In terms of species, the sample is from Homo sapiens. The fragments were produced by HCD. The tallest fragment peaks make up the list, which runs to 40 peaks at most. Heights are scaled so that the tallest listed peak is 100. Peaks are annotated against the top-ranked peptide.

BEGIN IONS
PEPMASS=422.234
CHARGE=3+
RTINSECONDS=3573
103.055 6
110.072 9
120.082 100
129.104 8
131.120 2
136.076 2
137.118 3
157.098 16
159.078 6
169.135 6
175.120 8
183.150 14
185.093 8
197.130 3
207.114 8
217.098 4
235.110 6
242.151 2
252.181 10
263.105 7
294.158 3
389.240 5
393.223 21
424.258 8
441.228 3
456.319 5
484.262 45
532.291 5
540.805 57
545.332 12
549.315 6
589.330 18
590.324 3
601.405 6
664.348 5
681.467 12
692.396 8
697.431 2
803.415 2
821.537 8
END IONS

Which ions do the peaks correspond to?
175.12 (y1); 549.32 (y4); 664.35 (y5); 484.26 (y7^2); 540.81 (y8^2); 589.33 (y9^2); 393.22 (y9^3); 185.09 (b2); 532.29 (y4-NH3); 803.42 (y6-NH3); 157.10 (a2); 235.11 (internal-DF-CO); 263.11 (internal-DF); 120.08 (imm(F))

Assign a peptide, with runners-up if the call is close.
  SPIFRDFLNR: near certain, 99%